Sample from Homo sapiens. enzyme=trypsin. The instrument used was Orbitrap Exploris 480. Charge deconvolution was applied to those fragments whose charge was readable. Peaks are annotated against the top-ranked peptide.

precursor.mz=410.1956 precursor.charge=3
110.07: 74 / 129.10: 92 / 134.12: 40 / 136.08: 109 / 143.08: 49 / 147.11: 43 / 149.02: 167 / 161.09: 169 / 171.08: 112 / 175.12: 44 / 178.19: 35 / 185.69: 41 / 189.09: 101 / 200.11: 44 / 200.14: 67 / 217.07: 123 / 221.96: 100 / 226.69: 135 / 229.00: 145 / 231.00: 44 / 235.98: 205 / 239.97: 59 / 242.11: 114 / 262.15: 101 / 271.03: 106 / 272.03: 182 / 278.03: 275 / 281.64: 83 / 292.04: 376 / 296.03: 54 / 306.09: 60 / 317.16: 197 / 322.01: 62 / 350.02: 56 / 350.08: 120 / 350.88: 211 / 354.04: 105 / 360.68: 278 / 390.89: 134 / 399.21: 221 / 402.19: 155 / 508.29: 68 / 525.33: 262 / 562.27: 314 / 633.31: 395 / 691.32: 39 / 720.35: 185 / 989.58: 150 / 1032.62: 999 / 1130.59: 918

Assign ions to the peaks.
y1 +R (175.12); y2 +S (262.15); y3 +H (399.21); y3++ (200.11); y5 +FS (633.31); y5++ (317.16); y6 +S (720.35); y6++ (360.68); imm(H) (110.07)

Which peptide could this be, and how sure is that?
QKHDSFSHSR - 0.90

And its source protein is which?
Short transient receptor potential channel 6 (TRPC6, Q9Y210), residues 262 to 271.